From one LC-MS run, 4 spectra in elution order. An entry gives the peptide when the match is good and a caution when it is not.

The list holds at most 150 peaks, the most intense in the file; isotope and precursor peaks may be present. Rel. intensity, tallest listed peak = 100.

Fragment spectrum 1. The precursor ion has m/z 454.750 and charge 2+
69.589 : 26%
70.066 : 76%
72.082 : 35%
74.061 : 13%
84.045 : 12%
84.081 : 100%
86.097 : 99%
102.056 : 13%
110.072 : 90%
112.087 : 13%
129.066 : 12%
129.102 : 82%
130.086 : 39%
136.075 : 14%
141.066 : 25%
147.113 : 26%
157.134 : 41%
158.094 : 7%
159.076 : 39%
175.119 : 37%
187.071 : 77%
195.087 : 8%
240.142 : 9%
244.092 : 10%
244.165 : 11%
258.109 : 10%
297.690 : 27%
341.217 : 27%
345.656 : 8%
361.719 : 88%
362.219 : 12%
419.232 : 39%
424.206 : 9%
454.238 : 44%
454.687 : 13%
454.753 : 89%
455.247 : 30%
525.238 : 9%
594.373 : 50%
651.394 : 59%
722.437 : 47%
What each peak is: no ion series assigned
Sequences that fit: not identified

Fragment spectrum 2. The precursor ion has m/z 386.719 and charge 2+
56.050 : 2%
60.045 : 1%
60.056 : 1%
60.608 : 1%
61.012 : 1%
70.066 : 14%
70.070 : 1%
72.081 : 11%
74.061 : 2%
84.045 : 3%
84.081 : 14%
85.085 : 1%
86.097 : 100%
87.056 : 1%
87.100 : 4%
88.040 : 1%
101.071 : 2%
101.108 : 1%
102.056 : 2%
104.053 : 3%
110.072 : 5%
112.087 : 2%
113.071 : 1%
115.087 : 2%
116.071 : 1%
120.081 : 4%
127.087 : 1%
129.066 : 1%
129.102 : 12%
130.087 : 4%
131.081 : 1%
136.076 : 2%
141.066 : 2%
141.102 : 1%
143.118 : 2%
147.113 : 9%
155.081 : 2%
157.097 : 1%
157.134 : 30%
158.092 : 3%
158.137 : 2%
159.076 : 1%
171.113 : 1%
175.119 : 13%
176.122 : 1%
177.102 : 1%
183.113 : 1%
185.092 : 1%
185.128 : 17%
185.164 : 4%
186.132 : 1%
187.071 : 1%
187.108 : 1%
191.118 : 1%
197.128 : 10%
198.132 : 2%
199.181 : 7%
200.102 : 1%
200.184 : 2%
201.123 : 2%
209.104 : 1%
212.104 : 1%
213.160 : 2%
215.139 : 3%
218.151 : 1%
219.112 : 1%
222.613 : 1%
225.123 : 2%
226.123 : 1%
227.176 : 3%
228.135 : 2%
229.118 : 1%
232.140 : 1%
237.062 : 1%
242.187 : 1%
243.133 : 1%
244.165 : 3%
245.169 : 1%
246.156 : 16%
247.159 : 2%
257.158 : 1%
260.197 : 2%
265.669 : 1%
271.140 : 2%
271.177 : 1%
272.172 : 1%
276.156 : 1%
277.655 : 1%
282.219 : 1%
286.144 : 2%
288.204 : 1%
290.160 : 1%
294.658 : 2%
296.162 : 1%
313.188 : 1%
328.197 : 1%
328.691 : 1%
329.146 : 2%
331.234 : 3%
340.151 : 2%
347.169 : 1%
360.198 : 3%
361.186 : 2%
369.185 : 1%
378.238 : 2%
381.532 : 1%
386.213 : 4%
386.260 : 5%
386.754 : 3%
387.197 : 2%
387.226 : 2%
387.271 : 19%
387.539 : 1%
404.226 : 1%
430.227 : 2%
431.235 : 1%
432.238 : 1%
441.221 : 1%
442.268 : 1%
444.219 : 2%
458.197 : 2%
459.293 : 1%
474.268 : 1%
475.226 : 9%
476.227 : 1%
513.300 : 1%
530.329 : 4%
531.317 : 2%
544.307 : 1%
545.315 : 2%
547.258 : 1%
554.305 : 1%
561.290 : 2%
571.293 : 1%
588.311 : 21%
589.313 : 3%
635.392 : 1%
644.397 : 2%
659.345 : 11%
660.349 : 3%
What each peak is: 86.097 L/I immonium, 87.056 N immonium, 87.100 L/I immonium+i, 88.040 D immonium, 112.087 R-17 immonium, 157.134 a2, 158.092 y1-17, 158.137 a2+i, 159.076 int(DA-28), 175.119 y1, 176.122 y1+i, 185.128 b2, 186.132 b2+i, 187.071 int(DA), 228.135 int(LN), 246.156 y2, 247.159 y2+i, 286.144 y5-17(2+), 294.658 y5(2+), 361.186 y3, 458.197 y4-17, 475.226 y4, 476.227 y4+i, 588.311 y5, 589.313 y5+i, 659.345 y6, 660.349 y6+i
Sequences that fit:
#1 LALNDAR	strong

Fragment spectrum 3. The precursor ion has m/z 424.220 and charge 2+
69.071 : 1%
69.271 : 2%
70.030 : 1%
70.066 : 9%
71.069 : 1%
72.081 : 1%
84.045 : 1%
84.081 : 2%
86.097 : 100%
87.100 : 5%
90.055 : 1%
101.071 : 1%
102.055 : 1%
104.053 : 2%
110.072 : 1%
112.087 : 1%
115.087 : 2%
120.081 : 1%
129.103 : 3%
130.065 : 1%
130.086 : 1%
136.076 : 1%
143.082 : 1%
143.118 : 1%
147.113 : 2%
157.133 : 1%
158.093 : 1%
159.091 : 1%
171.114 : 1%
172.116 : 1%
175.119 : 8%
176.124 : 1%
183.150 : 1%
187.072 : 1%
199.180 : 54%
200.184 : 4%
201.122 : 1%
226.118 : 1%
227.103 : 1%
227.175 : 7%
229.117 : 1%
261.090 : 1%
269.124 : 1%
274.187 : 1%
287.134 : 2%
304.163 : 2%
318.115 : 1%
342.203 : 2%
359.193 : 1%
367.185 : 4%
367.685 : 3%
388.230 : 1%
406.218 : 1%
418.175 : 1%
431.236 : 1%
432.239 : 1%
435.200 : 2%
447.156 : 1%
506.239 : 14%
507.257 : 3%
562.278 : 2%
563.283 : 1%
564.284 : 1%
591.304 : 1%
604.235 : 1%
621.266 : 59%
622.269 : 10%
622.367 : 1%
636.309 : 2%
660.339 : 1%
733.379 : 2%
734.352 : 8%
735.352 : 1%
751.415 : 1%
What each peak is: 72.081 V immonium, 84.045 E-18 immonium, 86.097 L/I immonium, 87.100 L/I immonium+i, 102.055 E immonium, 104.053 M immonium, 112.087 R-17 immonium, 158.093 y1-17, 175.119 y1, 176.124 y1+i, 201.122 int(VE-28), 229.117 int(VE), 261.090 int(ME), 287.134 y2-17, 304.163 y2, 342.203 b3, 418.175 y3-17, 435.200 y3, 506.239 y4, 734.352 y6, 735.352 y6+i
Sequences that fit:
#1 LVEAMER	strong

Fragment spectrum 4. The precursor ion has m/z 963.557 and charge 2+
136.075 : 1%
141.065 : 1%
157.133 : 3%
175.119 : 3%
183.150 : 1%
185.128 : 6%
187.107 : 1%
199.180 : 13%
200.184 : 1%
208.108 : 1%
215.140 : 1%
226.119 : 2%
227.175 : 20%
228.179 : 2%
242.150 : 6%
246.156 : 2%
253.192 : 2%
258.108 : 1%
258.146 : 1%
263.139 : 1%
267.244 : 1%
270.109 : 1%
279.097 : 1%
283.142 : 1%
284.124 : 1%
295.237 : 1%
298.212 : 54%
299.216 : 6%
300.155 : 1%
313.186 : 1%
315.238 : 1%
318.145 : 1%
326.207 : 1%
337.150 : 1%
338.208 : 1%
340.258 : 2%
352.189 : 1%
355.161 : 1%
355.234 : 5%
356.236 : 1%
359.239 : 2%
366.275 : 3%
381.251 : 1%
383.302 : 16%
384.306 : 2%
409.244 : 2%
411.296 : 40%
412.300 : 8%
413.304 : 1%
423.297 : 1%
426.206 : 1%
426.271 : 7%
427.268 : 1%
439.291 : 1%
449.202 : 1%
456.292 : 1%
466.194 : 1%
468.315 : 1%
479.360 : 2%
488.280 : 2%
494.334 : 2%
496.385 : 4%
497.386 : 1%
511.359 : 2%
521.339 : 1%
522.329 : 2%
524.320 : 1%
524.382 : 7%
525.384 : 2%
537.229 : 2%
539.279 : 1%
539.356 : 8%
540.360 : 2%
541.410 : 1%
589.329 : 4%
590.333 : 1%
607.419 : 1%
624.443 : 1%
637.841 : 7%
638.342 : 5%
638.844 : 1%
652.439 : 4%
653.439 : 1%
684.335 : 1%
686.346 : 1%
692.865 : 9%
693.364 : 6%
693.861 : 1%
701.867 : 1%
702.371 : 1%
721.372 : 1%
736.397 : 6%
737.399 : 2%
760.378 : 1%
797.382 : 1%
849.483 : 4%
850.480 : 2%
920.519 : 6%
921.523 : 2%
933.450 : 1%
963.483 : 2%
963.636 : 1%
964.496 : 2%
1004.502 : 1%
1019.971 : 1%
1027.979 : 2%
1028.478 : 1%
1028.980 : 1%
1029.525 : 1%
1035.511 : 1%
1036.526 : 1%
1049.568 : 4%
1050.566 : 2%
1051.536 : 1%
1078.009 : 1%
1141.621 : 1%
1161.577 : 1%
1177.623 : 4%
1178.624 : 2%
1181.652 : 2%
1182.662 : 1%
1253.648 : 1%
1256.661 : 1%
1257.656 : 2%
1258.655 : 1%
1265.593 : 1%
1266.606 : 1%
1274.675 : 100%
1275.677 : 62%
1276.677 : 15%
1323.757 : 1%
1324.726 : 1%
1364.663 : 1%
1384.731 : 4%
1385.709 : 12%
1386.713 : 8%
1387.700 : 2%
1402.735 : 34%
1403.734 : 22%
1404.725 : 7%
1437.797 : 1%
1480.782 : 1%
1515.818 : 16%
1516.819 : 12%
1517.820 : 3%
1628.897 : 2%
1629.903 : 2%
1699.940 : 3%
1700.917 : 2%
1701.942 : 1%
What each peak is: no ion series assigned
Sequences that fit: not identified

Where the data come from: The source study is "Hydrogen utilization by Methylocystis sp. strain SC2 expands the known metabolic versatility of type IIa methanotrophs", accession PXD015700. The biological material was derived from Methylocystis hydrogenophila. Conditions of this sample: strain: SC2; material: cells. Proteins were cut into peptides with trypsin. The experiment used Q Exactive as its mass spectrometer.